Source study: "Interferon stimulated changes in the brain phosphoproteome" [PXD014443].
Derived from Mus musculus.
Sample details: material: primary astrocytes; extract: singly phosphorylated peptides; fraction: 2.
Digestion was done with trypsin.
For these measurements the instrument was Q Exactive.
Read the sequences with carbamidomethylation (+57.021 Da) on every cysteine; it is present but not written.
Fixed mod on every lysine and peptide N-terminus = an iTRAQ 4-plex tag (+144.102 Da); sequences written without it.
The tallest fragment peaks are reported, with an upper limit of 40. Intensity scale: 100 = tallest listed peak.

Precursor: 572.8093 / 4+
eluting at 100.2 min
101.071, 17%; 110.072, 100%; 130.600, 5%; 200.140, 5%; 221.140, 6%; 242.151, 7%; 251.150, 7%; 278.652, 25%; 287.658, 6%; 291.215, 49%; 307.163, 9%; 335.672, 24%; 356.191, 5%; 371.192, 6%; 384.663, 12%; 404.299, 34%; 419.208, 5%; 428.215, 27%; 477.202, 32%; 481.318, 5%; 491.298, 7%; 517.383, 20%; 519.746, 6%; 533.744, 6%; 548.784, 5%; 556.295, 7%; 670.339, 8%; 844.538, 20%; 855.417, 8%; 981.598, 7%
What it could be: {"RAS(+79.97)DGGANIQLHAQQLLK": 0.99}
PTMs: phosphorylation on S3
Chemical formula: C89[13C]6H163N30[15N]2O31P
Calculated mass: 2287.2042 Da
Precursor error: +1.7 ppm
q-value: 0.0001
Assigned peaks: 291.215: y1 | 404.299: y2 | 517.383: y3 | 844.538: y6 | 981.598: y7 | 491.298: y7++ | 384.663: b6++ | 477.202: b8++ | 533.744: b9++ | 221.140: b3-H3PO4++ | 556.295: b4-H3PO4 | 278.652: b4-H3PO4++ | 307.163: b5-H3PO4++ | 670.339: b6-H3PO4 | 335.672: b6-H3PO4++ | 371.192: b7-H3PO4++ | 855.417: b8-H3PO4 | 428.215: b8-H3PO4++ | 548.784: b10-H3PO4++ | 242.151: IQ internal | 251.150: LH internal | 356.191: NIQ internal | 101.071: imm. Q | 110.072: imm. H